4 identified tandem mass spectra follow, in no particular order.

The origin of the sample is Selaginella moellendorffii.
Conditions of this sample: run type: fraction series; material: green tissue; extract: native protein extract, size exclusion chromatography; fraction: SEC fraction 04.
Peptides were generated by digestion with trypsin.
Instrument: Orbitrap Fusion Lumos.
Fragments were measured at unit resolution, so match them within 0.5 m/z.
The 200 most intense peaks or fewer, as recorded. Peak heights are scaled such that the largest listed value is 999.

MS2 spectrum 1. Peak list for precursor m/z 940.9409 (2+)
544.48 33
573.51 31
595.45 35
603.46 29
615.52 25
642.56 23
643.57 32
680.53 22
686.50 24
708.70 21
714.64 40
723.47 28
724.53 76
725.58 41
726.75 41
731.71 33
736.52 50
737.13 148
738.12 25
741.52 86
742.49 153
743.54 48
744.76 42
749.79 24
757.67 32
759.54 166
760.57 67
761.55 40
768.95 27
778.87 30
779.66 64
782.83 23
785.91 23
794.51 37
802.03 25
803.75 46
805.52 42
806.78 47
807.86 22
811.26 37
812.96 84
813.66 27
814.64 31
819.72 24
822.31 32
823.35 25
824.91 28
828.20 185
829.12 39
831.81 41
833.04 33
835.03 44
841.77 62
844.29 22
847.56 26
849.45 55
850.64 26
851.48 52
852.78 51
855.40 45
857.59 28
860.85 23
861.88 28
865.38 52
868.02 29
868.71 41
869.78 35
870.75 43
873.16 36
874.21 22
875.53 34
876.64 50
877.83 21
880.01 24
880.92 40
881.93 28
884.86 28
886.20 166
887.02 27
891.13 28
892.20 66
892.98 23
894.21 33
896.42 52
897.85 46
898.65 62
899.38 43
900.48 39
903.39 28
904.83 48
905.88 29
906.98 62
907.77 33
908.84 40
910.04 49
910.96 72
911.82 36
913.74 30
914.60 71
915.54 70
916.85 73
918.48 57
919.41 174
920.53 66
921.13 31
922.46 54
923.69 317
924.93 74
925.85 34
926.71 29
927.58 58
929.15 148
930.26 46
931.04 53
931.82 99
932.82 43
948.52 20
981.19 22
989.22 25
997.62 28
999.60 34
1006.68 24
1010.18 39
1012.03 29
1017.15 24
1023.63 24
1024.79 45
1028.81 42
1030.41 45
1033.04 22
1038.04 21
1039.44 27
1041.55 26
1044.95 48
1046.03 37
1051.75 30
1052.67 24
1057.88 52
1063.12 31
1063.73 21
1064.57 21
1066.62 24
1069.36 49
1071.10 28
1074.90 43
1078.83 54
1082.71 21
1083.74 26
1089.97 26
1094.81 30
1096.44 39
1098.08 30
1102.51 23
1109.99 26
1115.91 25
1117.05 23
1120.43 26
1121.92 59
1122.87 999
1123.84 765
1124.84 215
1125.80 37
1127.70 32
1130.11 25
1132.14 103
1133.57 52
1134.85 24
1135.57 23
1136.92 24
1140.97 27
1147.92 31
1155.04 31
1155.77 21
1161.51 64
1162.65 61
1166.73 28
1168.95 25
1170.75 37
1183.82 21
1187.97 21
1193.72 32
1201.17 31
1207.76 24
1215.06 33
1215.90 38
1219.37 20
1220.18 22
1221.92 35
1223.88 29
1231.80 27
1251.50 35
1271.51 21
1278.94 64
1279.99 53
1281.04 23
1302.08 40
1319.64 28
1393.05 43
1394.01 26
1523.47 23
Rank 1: TEEENGVPEFWLTAMK
Assignment confidence: strong
Alternative assignments: -
Observed mass: 1879.867 Da | Residues whose order the peaks leave open: T1-N5, G6-V7, P8-K16
Peak assignments: 1122.87 y9 | 603.46 b5 | 759.54 b7 | 741.52 b7-H2O | 742.49 b7-NH3 | 931.82 prec-H2O++ | 743.54 b7-NH3 13C | 760.57 b7 13C | 1123.84 y9 13C

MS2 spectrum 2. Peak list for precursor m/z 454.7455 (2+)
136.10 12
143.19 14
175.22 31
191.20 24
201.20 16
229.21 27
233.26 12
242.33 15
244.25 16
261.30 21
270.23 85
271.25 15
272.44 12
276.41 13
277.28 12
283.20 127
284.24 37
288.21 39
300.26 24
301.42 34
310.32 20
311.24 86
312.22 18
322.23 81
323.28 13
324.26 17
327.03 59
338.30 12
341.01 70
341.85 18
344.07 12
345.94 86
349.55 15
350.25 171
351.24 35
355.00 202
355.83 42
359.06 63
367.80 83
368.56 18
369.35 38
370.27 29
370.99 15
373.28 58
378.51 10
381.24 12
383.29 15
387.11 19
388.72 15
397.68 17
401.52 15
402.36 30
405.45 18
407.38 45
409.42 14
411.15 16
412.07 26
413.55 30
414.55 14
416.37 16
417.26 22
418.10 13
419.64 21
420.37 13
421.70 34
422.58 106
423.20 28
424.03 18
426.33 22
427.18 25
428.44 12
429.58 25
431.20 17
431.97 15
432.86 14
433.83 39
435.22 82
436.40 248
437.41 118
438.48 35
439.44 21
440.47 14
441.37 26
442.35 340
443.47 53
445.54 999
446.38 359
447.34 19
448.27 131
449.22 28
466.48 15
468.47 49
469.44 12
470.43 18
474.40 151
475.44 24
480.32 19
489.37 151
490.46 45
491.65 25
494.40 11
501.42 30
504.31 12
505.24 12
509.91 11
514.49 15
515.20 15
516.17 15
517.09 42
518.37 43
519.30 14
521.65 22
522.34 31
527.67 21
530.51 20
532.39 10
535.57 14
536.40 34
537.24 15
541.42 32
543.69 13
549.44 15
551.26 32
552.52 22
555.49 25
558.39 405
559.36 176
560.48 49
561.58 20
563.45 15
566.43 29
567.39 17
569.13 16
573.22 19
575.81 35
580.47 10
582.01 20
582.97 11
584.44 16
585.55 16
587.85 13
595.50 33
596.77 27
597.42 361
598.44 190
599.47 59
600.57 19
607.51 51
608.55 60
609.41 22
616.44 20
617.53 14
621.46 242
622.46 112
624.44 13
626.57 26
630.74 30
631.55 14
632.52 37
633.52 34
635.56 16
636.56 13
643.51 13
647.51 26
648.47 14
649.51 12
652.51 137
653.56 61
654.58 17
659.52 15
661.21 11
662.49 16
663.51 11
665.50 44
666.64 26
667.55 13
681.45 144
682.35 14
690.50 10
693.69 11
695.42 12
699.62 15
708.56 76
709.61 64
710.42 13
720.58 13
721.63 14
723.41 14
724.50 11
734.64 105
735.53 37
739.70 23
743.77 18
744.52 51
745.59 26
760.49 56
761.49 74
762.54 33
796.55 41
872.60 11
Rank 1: SSLFTPTR
Assignment confidence: very strong
Alternative assignments: -
Observed mass: 907.476 Da | Residues whose order the peaks leave open: P6-R8
Peak assignments: 373.28 y3 | 474.40 y4 | 621.46 y5 | 311.24 y5++ | 367.80 y6++ | 288.21 b3 | 435.22 b4 | 536.40 b5 | 270.23 b3-H2O | 518.37 b5-H2O | 734.64 y6 or b7 | 445.54 prec-H2O++ | 475.44 y4 13C | 519.30 b5-H2O 13C | 537.24 b5 13C | 622.46 y5 13C

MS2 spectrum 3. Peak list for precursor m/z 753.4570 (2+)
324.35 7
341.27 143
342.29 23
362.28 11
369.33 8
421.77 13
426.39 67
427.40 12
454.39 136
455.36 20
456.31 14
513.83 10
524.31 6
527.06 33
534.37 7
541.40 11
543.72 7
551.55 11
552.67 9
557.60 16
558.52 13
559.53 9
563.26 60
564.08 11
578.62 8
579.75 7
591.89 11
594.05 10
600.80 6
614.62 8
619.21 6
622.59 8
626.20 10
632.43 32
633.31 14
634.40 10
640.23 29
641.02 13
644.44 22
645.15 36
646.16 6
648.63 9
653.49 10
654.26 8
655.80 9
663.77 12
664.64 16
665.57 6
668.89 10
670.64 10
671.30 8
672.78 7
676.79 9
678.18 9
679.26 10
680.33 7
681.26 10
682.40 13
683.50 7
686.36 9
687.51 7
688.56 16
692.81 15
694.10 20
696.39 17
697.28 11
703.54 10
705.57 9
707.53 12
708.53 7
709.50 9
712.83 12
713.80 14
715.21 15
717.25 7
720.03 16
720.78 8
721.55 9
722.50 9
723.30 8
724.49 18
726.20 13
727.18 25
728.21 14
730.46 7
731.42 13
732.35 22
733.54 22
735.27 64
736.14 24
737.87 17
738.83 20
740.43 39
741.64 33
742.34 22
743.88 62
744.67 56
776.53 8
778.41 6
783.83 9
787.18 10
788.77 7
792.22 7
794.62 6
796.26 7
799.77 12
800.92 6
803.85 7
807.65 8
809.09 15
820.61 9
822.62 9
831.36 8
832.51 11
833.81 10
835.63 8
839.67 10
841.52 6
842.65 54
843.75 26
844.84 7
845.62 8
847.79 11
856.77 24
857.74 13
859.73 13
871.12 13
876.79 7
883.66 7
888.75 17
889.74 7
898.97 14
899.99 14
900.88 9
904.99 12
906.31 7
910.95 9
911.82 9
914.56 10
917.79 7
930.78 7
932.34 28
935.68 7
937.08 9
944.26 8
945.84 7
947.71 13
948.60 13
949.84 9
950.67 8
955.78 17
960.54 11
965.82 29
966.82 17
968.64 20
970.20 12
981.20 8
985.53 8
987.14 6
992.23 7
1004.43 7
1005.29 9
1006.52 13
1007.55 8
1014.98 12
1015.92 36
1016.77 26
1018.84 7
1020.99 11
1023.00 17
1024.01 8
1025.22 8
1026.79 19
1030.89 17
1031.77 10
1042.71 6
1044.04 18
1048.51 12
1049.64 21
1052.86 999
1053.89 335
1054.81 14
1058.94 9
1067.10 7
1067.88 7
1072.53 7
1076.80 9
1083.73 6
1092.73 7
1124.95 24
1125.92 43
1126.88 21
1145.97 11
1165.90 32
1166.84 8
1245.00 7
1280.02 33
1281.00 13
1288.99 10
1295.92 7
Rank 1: IINIPLPLAEAVSR
Assignment confidence: very strong
Alternative assignments: -
Observed mass: 1504.899 Da | Residues whose order the peaks leave open: P5-L6, P7-L8, A9-R14
Peak assignments: 632.43 y6 | 842.65 y8 | 1052.86 y10 | 527.06 y10++ | 1165.90 y11 | 1280.02 y12 | 341.27 b3 | 454.39 b4 | 856.77 b8-H2O | 426.39 a4 | 455.36 b4 13C | 633.31 y6 13C | 843.75 y8 13C | 857.74 b8-H2O 13C | 1053.89 y10 13C | 1166.84 y11 13C | 1281.00 y12 13C

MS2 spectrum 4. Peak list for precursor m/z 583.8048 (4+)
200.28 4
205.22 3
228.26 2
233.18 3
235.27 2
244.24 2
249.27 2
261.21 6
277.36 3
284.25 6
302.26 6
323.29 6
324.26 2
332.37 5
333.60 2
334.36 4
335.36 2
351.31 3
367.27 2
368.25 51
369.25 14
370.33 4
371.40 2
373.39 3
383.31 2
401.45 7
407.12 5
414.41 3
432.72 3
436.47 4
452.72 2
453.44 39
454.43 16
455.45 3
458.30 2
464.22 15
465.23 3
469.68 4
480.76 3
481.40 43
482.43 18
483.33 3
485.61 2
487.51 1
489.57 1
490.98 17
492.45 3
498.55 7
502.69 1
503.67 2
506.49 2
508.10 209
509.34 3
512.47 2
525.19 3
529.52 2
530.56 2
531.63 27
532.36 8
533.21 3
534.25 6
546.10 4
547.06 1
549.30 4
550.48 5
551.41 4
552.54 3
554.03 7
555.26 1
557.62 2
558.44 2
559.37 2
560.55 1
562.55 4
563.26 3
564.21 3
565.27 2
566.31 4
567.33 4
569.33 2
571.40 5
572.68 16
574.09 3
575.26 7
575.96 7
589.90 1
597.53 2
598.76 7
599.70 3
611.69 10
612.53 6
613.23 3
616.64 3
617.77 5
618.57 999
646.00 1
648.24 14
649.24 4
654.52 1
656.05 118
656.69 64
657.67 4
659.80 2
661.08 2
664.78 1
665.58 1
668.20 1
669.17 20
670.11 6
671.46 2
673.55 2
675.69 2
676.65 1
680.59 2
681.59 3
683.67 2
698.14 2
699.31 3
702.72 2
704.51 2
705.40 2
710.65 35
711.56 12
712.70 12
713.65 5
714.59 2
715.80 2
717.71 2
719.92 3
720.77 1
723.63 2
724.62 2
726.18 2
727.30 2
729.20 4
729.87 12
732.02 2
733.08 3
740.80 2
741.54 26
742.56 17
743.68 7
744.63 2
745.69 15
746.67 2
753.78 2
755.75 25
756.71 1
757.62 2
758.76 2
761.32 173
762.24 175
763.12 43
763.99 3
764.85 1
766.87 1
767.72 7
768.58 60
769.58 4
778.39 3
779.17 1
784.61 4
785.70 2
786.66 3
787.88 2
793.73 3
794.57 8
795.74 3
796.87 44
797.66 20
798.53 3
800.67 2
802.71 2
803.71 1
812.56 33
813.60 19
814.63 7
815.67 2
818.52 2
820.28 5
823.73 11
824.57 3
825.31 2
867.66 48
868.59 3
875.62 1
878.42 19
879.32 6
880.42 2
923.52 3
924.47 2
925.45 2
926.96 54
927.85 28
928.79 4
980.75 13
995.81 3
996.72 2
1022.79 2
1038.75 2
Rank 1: FGYLPYAPEVEEHAIEAIKR
Assignment confidence: strong
Alternative assignments: -
Observed mass: 2331.190 Da | Residues whose order the peaks leave open: F1-Y3, P5-Y6, P8-R20
Peak assignments: 761.32 y13++ | 508.10 y13+++ | 796.87 y14++ | 531.63 y14+++ | 926.96 y16++ | 656.05 y17+++ | 368.25 b3 | 481.40 b4 | 741.54 b6 | 812.56 b7 | 453.44 a4 | 369.25 b3 13C | 482.43 b4 13C | 813.60 b7 13C